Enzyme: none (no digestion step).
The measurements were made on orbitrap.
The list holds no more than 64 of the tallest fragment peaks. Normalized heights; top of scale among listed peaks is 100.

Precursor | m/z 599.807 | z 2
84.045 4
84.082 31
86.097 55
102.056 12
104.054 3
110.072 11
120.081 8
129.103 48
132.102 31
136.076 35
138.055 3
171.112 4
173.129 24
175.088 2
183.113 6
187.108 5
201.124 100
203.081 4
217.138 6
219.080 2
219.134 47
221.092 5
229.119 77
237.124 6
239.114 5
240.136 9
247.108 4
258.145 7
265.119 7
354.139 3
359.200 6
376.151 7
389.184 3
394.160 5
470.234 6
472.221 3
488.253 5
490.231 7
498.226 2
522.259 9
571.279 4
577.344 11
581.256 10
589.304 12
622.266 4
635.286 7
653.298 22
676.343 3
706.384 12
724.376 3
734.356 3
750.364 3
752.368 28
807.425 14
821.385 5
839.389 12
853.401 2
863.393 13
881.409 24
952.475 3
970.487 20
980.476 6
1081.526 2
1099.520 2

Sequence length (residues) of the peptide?
10 amino acid residues.

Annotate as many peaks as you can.
84.05 E-H2O immonium; 84.08 K-NH3 immonium; 86.10 L/I immonium; 102.06 E immonium; 104.05 M immonium; 132.10 y1; 136.08 Y immonium; 187.11 int. VS; 201.12 a2; 219.13 y2; 229.12 b2; 237.12 int. YT-CO; 240.14 int. EK-H2O; 247.11 int. YT-H2O; 258.15 int. EK; 265.12 int. YT; 376.15 int. EYT-H2O; 389.18 int. EKM; 394.16 int. EYT; 488.25 int. EKMV; 490.23 int. TEKM; 522.26 int. YTEK; 577.34 y5; 622.27 b5; 706.38 y6; 750.36 b6; 807.43 y7; 863.39 b7-H2O; 881.41 b7; 952.48 y8-H2O; 970.49 y8; 980.48 b8; 1081.53 y9-H2O; 1099.52 y9

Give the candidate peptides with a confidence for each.
VEYTEKMVSI (confidence 99%)

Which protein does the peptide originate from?
Ribosomal RNA small subunit methyltransferase NEP1 (EMG1, Q92979), residues 210 to 219.